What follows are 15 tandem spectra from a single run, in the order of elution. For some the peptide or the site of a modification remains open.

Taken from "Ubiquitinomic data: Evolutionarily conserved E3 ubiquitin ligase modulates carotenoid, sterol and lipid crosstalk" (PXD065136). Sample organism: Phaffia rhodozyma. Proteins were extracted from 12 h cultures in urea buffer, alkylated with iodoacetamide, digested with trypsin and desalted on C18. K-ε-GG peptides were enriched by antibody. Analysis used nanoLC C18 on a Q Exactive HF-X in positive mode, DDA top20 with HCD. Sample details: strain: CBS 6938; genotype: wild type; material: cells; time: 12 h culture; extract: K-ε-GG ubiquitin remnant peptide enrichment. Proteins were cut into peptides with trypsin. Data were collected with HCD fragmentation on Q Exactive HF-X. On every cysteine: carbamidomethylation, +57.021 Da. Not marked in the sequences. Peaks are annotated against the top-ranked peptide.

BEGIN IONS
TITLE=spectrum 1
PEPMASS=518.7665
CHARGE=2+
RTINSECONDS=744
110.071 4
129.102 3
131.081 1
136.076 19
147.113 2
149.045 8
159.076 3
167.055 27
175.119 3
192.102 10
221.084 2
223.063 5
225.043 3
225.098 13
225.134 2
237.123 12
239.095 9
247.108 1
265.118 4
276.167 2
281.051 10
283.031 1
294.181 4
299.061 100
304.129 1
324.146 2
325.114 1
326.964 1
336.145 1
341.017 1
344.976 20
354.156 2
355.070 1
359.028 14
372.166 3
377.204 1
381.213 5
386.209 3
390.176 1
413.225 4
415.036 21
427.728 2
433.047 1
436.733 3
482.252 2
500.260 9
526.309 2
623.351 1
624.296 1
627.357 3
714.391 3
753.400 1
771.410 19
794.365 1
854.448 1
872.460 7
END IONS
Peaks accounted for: y1 +R at 175.119 | y2 +T at 276.167 | y3 +H at 413.225 | y4 +L at 526.309 | y5 +T at 627.357 | y6 +S at 714.391 | y7 +G at 771.410 | y7^2 at 386.209 | y8 +T at 872.460 | y8^2 at 436.733 | b2 +YT at 265.118 | y7-18 at 753.400 | y7-18^2 at 377.204 | y8-18 at 854.448 | y8-18^2 at 427.728 | b2-18 at 247.108 | b3-18 at 304.129 | a2 at 237.123 | immonium H at 110.071 | immonium Y at 136.076
Candidates, best first:
- YTGSTLHTR selected as M+1 (firm, 99%)
Theoretical neutral mass: 1034.5145 Da
Intensity explained: 25%
Protein: protein-serine/threonine phosphatase (A0A0F7SQX9)
Residues the ladder does not order: none

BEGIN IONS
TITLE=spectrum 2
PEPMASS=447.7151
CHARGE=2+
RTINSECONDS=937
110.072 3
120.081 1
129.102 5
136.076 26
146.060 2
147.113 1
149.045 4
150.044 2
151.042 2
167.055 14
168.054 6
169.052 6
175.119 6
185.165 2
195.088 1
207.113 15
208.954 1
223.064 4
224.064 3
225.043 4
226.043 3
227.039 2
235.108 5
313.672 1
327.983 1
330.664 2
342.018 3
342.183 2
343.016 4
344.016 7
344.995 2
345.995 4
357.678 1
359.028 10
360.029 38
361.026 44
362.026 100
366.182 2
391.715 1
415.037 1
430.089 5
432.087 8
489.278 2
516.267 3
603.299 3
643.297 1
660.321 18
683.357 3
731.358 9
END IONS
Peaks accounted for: y1 +R at 175.119 | y4 +GFH at 516.267 | y5 +S at 603.299 | y6 +G at 660.321 | y6^2 at 330.664 | y7 +A at 731.358 | y7^2 at 366.182 | b2 +YA at 235.108 | y6-17 at 643.297 | a2 at 207.113 | immonium H at 110.072 | immonium F at 120.081 | immonium Y at 136.076
Candidates, best first:
- YAGSGFHR (firm, 99%)
Theoretical neutral mass: 893.4144 Da
Mass error: +1.4 ppm
Intensity explained: 24%
Protein: Peptidyl-prolyl cis-trans isomerase (A0A0F7SEU3)
Residues the ladder does not order: G5-H7

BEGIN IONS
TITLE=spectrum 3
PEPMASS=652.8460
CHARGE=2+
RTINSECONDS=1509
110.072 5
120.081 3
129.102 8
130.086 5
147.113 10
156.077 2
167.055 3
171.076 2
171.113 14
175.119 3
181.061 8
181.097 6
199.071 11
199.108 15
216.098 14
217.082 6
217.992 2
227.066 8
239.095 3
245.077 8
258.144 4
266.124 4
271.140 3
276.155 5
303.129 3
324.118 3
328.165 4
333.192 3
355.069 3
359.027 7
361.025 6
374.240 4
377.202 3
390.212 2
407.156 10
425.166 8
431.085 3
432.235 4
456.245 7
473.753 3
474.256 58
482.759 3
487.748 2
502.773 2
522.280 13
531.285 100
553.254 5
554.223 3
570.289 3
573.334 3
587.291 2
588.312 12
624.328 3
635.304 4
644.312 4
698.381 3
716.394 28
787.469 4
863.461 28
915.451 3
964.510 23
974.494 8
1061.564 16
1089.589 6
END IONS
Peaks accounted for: y1 +K at 147.113 | y3 +VQ at 374.240 | y5 +AQ at 573.334 | y7 +TL at 787.469 | y10 +SSQ at 1089.589 | b2 +SQ at 216.098 | b3 +S at 303.129 | y1-18 at 129.102 | y1-17 at 130.086 | y2-17 at 258.144 | b2-17 at 199.071
Candidates, best first:
- SQSSQTLAQVQK (fair, 75%)

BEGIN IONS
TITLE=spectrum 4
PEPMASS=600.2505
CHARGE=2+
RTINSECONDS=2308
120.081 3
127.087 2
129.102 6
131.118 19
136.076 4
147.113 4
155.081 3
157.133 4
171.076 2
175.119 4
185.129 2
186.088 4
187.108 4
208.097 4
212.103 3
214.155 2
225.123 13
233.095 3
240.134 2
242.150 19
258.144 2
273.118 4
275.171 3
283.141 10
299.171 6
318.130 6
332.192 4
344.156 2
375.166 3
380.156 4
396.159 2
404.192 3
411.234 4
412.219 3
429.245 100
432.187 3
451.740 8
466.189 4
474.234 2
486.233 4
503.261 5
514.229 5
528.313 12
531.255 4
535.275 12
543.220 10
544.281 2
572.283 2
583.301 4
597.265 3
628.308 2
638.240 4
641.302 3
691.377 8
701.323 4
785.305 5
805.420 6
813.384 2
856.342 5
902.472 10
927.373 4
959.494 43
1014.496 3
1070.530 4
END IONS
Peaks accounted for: y1 +R at 175.119 | y3 +MC at 466.189 | y5 +GN[+0.9840] at 638.240 | y6 +F at 785.305 | y7 +A at 856.342 | y8 +A at 927.373 | b3 +SGQ at 273.118 | b4 +A at 344.156 | immonium F at 120.081
Candidates, best first:
- SGQAAFGN[+0.9840]MCR (good, 85%)
Theoretical neutral mass: 1198.4859 Da
Mass error: +0.4 ppm
Intensity explained: 8%
Protein: 60s ribosomal protein l4 l1 l2 (A0A0F7SLF2)
Residues the ladder does not order: S1-Q3, G7-N8, M9-C10

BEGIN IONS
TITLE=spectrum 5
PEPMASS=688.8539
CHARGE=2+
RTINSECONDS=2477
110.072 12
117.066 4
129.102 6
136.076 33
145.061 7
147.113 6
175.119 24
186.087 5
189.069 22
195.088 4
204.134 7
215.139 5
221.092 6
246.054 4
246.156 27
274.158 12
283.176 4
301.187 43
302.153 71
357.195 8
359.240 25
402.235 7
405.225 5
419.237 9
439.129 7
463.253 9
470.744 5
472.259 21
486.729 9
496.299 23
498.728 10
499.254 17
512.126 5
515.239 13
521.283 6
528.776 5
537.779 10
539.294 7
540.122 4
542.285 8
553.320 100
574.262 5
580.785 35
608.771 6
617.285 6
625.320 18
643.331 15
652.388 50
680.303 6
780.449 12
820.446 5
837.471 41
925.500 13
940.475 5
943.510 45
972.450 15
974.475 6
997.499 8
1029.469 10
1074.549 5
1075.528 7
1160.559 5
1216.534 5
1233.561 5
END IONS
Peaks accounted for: y1 +K at 147.113 | y2 +G at 204.134 | y3 +P at 301.187 | y4 +T at 402.235 | y5 +H at 539.294 | y9 at 943.510 | y9^2 at 472.259 | y10 +M at 1074.549 | y10^2 at 537.779 | b2 +MG at 189.069 | b3 +I at 302.153 | b9 at 974.475 | y1-18 at 129.102 | y3-18 at 283.176 | y5-18 at 521.283 | y9-18 at 925.500 | y9-18^2 at 463.253 | y10-18^2 at 528.776 | a3 at 274.158 | PGHI internal at 405.225 | PGHIH internal at 542.285 | PGHIHT internal at 643.331 | immonium H at 110.072
Candidates, best first:
- MGIMPGHIHTPGK selected as M+1 (firm, 99%)
Theoretical neutral mass: 1374.6900 Da
Intensity explained: 36%
Protein: Succinate--CoA ligase [ADP-forming] subunit alpha, mitochondrial (A0A0F7SM56)
Residues the ladder does not order: M1-G2, P5-I8

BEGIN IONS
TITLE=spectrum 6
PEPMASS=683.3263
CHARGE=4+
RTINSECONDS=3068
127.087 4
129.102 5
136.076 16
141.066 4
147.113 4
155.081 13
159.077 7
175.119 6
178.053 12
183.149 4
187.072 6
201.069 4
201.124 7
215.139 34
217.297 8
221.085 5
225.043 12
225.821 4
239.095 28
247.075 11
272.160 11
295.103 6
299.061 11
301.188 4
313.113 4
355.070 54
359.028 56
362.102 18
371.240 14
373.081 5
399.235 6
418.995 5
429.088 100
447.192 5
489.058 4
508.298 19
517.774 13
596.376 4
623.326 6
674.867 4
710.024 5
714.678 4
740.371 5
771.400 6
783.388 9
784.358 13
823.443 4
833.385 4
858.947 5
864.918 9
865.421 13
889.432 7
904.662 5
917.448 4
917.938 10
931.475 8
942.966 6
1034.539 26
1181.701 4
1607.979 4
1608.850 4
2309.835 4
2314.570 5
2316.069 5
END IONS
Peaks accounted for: y1 +R at 175.119 | y3 +PV at 371.240 | y4 +H at 508.298 | y5 +D at 623.326 | y7 +SI at 823.443 | y9 +PN at 1034.539 | y9^2 at 517.774 | y13^2 at 783.388 | y14^2 +Y at 864.918 | y16^2 +GV at 942.966 | b2 +MD at 247.075 | b3 +D at 362.102 | K[+114.0429]GV internal at 399.235 | immonium Y at 136.076 | y14^2+i at 865.421
Candidates, best first:
- MDDIEK[+114.0429]GVYSDSK[+114.0429]PNSIDHPVR (good, 85%)
Theoretical neutral mass: 2729.2715 Da
Mass error: +1.7 ppm
Intensity explained: 25%
Protein: Purine-cytosine permease (A0A0F7SRS5)
Residues the ladder does not order: M1-D2, I4-K6, G7-V8, S10-K13, P14-N15, S16-I17, P20-V21

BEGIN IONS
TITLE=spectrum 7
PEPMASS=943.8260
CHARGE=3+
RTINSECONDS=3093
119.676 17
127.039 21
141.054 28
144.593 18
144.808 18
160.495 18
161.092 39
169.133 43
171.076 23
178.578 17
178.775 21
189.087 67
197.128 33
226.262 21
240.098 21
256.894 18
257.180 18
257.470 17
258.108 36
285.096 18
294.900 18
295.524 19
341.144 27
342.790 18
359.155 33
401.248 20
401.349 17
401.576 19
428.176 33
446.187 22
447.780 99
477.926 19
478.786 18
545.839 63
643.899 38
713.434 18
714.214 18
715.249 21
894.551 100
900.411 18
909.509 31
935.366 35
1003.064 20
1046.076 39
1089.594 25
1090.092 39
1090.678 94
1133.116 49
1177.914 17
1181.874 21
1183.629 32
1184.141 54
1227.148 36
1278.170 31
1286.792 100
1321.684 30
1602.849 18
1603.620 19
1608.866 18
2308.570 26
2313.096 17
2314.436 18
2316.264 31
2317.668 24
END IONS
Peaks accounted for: y8 at 894.551 | y8^2 at 447.780 | y10 +PV at 1090.678 | y10^2 at 545.839 | y12 +PV at 1286.792 | y12^2 at 643.899 | y18^2 at 909.509 | y21^2 +SSV at 1046.076 | y22^2 +S at 1089.594 | y23^2 +S at 1133.116 | y24^2 +T at 1183.629 | y25^2 +S at 1227.148 | b2 +TS at 189.087 | b2-18 at 171.076 | b3-18 at 258.108 | b4-18 at 359.155 | b5-18 at 446.187 | b25-18 at 2313.096 | a2 at 161.092 | PV-28 internal at 169.133 | PV internal at 197.128 | y22^2+i at 1090.092 | y24^2+i at 1184.141
Candidates, best first:
- TSSTSTSSSSVSSGQTAPVPVPVAQRPVK (good, 90%)
Theoretical neutral mass: 2828.4516 Da
Mass error: +1.6 ppm
Intensity explained: 56%
Protein: ornithine carbamoyltransferase (A0A0F7SHH6)
Residues the ladder does not order: T1-S2, S3-T4, S9-V11, S12-A17, P18-V19, P20-V21, P22-K29

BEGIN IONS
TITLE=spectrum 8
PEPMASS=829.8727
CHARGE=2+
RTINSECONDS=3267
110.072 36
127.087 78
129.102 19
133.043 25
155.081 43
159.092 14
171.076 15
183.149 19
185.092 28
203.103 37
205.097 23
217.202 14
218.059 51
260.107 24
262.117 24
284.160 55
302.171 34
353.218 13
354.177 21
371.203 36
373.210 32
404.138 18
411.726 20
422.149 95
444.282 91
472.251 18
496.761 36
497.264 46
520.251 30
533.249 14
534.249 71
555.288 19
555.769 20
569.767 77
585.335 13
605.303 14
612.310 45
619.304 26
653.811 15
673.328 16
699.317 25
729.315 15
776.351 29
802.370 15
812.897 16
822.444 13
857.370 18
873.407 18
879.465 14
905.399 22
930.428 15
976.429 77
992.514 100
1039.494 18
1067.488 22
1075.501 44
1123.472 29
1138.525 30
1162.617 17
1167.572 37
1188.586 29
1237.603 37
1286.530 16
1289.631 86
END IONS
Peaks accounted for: y1 +W at 205.097 | y2 +G at 262.117 | y3 +C at 422.149 | y6 +HAV at 729.315 | y8 +AG at 857.370 | y10 +HE at 1123.472 | y11 +Y at 1286.530 | b2 +TT at 203.103 | b3 +V at 302.171 | b4 +A at 373.210 | b6 +YH at 673.328 | b7 +E at 802.370 | b8 +A at 873.407 | b9 +G at 930.428 | b10 +H at 1067.488 | b10^2 at 534.249 | b11 +A at 1138.525 | b11^2 at 569.767 | b12 +V at 1237.603 | b12^2 at 619.304 | b13^2 +C at 699.317 | y3-18 at 404.138 | b2-18 at 185.092 | b3-18 at 284.160 | a10 at 1039.494 | immonium H at 110.072 | immonium C(cam) at 133.043 | immonium W at 159.092
Candidates, best first:
- TTVAYHEAGHAVCGW (firm, 99%)
Theoretical neutral mass: 1657.7307 Da
Mass error: +0.1 ppm
Intensity explained: 42%
Protein: Atp-dependent metallopeptidase hfl (A0A0F7STH1)
Residues the ladder does not order: none

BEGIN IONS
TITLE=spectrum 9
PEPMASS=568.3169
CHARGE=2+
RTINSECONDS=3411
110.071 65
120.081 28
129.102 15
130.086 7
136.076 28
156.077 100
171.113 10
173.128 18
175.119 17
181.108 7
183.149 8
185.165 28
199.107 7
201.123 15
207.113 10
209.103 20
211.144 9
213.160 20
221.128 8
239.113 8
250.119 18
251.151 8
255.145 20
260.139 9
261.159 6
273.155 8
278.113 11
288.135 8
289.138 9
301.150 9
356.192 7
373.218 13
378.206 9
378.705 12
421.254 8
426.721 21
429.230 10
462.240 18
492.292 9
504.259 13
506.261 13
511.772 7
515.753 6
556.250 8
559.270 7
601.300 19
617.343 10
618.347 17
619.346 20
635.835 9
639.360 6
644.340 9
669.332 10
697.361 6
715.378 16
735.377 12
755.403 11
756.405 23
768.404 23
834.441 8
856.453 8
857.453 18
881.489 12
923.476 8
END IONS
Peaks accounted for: y1 +H at 156.077 | y2 +V at 255.145 | y5 +FEI at 644.340 | y6 +A at 715.378 | y7^2 +H at 426.721 | y8 +A at 923.476 | y8^2 at 462.240 | y9^2 +V at 511.772 | b2 +IV at 213.160 | b4 +AH at 421.254 | b5 +A at 492.292 | b6 +F at 639.360 | b7 +E at 768.404 | b8 +I at 881.489 | y6-18 at 697.361 | a2 at 185.165 | VA internal at 171.113 | AH-28 internal at 181.108 | AH internal at 209.103 | immonium H at 110.071 | immonium F at 120.081
Candidates, best first:
- IVAHAFEIVH (firm, 99%)
Theoretical neutral mass: 1134.6186 Da
Mass error: +0.6 ppm
Intensity explained: 47%
Protein: 40s ribosomal protein s5-1 (A0A0F7SQ88)
Residues the ladder does not order: none

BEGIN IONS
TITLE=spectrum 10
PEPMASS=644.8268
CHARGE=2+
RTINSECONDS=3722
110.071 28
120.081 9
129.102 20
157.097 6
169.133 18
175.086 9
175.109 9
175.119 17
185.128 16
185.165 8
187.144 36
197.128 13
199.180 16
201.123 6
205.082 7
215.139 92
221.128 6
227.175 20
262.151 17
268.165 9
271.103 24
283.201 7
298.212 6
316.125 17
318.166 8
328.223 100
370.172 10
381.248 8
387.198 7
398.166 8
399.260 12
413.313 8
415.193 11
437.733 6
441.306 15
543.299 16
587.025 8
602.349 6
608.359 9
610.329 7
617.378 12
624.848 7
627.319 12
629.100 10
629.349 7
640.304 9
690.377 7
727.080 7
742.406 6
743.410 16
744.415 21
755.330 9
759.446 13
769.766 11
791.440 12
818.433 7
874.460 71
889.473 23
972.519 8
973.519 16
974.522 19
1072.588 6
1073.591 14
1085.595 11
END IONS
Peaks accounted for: y1 +R at 175.119 | y5 at 617.378 | y7 +PC at 874.460 | y7^2 at 437.733 | y8 +V at 973.519 | b4 at 316.125 | b5 +V at 415.193 | b5-17 at 398.166 | a5 at 387.198 | immonium F at 120.081 | y8+i at 974.522
Candidates, best first:
- SGGNVPCPVVFR (fair, 75%)

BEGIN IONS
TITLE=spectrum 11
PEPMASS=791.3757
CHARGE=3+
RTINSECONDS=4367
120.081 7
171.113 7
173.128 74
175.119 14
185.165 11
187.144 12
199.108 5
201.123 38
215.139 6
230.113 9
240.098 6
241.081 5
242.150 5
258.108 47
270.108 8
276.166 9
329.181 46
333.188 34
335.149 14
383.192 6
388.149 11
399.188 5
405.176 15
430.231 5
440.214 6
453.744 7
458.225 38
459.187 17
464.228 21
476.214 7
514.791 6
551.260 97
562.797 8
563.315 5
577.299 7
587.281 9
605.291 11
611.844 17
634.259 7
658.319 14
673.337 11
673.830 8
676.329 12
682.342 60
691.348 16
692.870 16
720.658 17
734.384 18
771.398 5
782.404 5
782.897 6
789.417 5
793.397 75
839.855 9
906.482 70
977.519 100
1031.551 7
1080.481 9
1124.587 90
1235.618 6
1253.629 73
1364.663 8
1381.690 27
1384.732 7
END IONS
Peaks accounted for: y1 +R at 175.119 | y2 +C at 335.149 | y5 +PSD at 634.259 | y13^2 at 839.855 | y18^2 at 1080.481 | y18^3 at 720.658 | a2 at 185.165 | immonium F at 120.081
Candidates, best first:
- LVPGDLVSFK[+114.0429]HGDVCPSDCR (tentative, 50%)

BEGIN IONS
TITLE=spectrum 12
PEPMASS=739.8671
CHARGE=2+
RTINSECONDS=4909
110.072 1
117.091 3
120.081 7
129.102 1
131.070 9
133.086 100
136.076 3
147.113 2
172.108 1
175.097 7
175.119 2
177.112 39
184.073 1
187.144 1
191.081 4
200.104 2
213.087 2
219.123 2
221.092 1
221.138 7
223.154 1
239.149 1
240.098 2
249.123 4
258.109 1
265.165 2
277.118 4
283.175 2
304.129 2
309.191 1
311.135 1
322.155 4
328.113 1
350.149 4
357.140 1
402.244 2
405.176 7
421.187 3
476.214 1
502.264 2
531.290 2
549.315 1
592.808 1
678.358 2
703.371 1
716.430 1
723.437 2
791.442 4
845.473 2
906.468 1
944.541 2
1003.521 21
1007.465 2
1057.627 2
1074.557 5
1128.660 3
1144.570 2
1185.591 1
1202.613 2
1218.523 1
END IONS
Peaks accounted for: y1 +R at 175.119 | y3 +VQ at 402.244 | y4 +E at 531.290 | y5 +F at 678.358 | y6 +L at 791.442 | y7 +D at 906.468 | y8 +P at 1003.521 | y8^2 at 502.264 | y9 +A at 1074.557 | y10 +Q at 1202.613 | b2 +FE at 277.118 | b3 +Q at 405.176 | b4 +A at 476.214 | y10-17 at 1185.591 | y10-18^2 at 592.808 | a2 at 249.123 | immonium F at 120.081
Candidates, best first:
- FEQAPDLFEVQR (firm, 99%)
Theoretical neutral mass: 1477.7201 Da
Mass error: -0.3 ppm
Intensity explained: 23%
Protein: Cytochrome c oxidase subunit 6, mitochondrial (COX6, A0A0F7SWQ9)
Residues the ladder does not order: F1-E2, V10-Q11

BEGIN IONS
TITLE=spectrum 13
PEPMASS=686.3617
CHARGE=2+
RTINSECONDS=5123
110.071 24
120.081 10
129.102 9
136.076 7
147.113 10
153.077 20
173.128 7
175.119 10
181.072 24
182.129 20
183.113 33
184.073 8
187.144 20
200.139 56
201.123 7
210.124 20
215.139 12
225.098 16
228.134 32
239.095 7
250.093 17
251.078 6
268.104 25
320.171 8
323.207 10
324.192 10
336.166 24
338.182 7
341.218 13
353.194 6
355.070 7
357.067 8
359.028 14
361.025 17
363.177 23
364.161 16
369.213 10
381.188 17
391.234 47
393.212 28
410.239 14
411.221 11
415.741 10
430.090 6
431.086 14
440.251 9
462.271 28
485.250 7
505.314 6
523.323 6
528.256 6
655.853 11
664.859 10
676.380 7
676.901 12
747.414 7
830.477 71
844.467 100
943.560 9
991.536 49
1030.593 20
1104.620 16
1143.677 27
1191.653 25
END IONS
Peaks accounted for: y1 +R at 175.119 | y6 at 676.380 | y7 +A at 747.414 | y8 +P at 844.467 | y9 +F at 991.536 | y10 +I at 1104.620 | y11 +S at 1191.653 | b1 +[+43.0058]-H at 181.072 | b2 +S at 268.104 | b3 +I at 381.188 | b4 +F at 528.256 | b2-18 at 250.093 | b3-18 at 363.177 | a1 at 153.077 | a3 at 353.194 | immonium H at 110.071 | immonium F at 120.081
Candidates, best first:
- [+43.0058]-HSIFPAGPSFIR (good, 85%)
Theoretical neutral mass: 1370.7095 Da
Mass error: -0.5 ppm
Intensity explained: 34%
Protein: Zuotin and related molecular chaperones (DnaJ superfamily), contains DNA-binding domains (A0A0F7SL72)
Residues the ladder does not order: G7-I11

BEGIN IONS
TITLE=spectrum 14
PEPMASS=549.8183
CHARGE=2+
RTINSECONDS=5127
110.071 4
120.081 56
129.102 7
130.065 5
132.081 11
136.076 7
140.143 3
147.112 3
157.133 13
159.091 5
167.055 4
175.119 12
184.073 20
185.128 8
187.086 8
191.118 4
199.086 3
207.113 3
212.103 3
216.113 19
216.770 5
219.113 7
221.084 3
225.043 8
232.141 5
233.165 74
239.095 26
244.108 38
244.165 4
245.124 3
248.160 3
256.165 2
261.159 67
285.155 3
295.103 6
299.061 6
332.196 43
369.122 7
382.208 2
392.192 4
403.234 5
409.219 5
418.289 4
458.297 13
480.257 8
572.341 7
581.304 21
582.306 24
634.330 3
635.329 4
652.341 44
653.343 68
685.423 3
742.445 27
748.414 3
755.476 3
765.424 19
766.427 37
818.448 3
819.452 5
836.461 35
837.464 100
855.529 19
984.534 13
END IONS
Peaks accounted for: y1 +K at 147.112 | y2 +T at 248.160 | y4 +PL at 458.297 | y5 +N at 572.341 | y6 +L at 685.423 | y7 +G at 742.445 | y8 +L at 855.529 | b2 +GW at 244.108 | y1-18 at 129.102 | a2 at 216.113 | immonium W at 159.091
Candidates, best first:
- GWLGLNPLTK (good, 90%)
Theoretical neutral mass: 1097.6233 Da
Mass error: -1.2 ppm
Intensity explained: 15%
Residues the ladder does not order: G1-W2, P7-L8

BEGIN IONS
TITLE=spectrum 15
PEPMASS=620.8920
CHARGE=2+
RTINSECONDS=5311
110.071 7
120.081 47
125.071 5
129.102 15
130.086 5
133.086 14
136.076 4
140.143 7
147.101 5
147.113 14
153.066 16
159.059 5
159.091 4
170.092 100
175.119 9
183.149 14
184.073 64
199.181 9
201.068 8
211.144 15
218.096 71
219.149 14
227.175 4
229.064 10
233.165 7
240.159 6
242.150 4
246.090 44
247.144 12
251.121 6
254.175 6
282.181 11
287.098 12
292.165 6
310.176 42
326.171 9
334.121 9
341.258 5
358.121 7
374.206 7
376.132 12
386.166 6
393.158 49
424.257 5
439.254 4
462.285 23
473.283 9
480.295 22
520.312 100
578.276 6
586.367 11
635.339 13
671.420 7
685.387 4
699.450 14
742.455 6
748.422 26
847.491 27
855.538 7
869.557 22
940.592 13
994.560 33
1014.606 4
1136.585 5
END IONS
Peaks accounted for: y1 +R at 175.119 | y4 +LNA at 473.283 | y5 +I at 586.367 | y6 +L at 699.450 | y8 +GL at 869.557 | y9 +A at 940.592 | y9-17^2 at 462.285 | b3-18 at 282.181
Candidates, best first:
- VSLAGLLILNAR selected as M+1 (fair, 80%)